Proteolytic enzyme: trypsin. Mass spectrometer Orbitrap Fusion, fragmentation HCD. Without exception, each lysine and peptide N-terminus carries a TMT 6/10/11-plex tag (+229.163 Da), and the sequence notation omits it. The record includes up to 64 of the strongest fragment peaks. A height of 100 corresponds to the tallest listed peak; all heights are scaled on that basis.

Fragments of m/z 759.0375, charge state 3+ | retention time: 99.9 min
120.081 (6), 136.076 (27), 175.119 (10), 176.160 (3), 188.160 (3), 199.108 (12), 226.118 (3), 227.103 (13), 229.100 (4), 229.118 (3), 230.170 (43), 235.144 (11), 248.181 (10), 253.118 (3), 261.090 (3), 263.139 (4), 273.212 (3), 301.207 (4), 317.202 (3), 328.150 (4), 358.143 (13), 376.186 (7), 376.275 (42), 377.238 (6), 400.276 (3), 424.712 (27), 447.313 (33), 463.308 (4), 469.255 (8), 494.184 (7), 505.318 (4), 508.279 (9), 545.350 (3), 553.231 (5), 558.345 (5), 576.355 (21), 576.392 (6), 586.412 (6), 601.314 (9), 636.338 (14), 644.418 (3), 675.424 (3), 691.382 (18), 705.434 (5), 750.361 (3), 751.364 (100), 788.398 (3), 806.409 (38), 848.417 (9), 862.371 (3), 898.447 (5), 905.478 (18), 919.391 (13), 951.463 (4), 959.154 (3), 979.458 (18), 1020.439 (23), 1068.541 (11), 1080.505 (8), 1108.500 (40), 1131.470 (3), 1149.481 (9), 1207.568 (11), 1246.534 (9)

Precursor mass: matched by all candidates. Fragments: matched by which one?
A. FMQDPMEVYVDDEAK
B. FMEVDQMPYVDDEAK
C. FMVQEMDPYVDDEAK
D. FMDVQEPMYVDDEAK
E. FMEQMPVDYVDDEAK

Candidate A, FMQDPMEVYVDDEAK.

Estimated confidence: 0.99
Ion assignments: 376.275 is y1, 447.313 is y2, 576.355 is y3, 691.382 is y4, 806.409 is y5, 905.478 is y6, 1068.541 is y7, 377.238 is b1, 508.279 is b2, 636.338 is b3, 751.364 is b4, 848.417 is b5, 979.458 is b6, 1108.500 is b7, 1207.568 is b8, 558.345 is y3-18, 788.398 is y5-18, 951.463 is a6, 1080.505 is a7, 229.100 is internal PM, 229.118 is internal EV, 235.144 is internal VY-28, 261.090 is internal ME, 263.139 is internal VY, 358.143 is internal PME, 120.081 is imm(F), 136.076 is imm(Y), 230.170 is intact tag